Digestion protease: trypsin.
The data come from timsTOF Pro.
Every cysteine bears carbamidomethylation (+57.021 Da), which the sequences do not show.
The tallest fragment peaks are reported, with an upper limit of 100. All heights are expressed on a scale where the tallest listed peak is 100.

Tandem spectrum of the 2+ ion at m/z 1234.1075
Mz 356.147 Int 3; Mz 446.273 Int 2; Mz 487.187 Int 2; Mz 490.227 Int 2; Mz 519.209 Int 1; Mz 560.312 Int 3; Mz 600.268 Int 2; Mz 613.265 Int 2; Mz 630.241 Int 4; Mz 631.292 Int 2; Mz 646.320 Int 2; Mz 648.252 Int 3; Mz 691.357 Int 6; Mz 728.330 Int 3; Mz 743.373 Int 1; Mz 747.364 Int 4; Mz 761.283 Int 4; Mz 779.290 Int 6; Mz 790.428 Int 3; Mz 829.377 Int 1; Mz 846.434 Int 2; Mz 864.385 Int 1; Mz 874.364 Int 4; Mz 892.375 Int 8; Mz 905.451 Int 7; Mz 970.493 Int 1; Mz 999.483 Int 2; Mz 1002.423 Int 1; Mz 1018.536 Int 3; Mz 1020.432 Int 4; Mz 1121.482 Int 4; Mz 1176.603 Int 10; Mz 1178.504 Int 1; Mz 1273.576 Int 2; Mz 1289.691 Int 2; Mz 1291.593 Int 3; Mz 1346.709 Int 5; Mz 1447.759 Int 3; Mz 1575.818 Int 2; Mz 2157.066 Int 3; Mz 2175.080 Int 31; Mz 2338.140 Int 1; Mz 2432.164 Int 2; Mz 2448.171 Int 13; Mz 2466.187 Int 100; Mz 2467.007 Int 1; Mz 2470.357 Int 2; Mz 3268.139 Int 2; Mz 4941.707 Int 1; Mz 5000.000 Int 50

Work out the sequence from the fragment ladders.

Precursor neutral mass is 2466.200 Da (m/z 1234.1075, charge state 2+).

y ladder from the C-terminus, baseline water + proton = 19.018:
y? 446.273: +427.255 = residues left unassigned
y? 560.312: +114.039 = N
y? 691.357: +131.045 = M
y? 790.428: +99.071 = V
y? 905.451: +115.023 = D
y? 1018.536: +113.085 = L/I
y? 1176.603: +158.067 = possibly A + S, or G + T (order not shown)
y? 1289.691: +113.088 = L/I
y? 1346.709: +57.018 = G
y? 1447.759: +101.050 = T
y? 1575.818: +128.059 = Q
y? 2175.080: +599.262 = residues left unassigned
y? 2338.140: +163.060 = Y
Last y -> MH+ (whole peptide): 129.07 = E

b ladder (N-terminus first), start = proton (1.007):
b? 519.209: +518.202 = residues left unassigned
b? 648.252: +129.043 = E
b? 779.290: +131.038 = M
b? 892.375: +113.085 = L/I
b? 1020.432: +128.057 = Q
b? 1121.482: +101.050 = T
b? 1178.504: +57.022 = G
b? 1291.593: +113.089 = L/I

From b 519.209, y 2175.080 and the neutral mass: 226.07 = residues left unassigned

So far the sequence reads EY<226.07>EMLQTGL<158.067>LDVMN<427.255>, with masses in place of the unread parts. Each L may be isoleucine.

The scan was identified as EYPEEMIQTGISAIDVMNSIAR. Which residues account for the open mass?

Gap 226.07 -> PE (226.095)
Gap 158.067 -> SA (158.069)
Gap 427.255 -> SIAR (427.254)
Total: 2466.177 Da calculated, 2466.200 Da from the precursor.

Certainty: near certain
Marked peaks: y20 = 2175.08, y11 = 1176.60, b7 = 892.38, y8 = 905.45, y6 = 691.36, b6 = 779.29, y13 = 1346.71, b9 = 1121.48, b8 = 1020.43, b6-H2O = 761.28, b5-H2O = 630.24, b7-H2O = 874.36, y9 = 1018.54, internal PEE = 356.15, y7 = 790.43, y5 = 560.31, y14 = 1447.76, b5 = 648.25, b11 = 1291.59, y20-H2O = 2157.07, internal PEEMIQ = 728.33, y12 = 1289.69, internal PEEM = 487.19, y15 = 1575.82, internal PEEMI = 600.27, y4 = 446.27, b11-H2O = 1273.58, b10 = 1178.50, y21 = 2338.14, b8-H2O = 1002.42, b4 = 519.21, a7 = 864.39
Probable second peptide in the scan: QAADMILLDDNFASIVTGVEEGR/2 at m/z 1232.62, with y4 = 490.23, y6 = 646.32, b7 = 743.37, y7 = 747.36, y8 = 846.43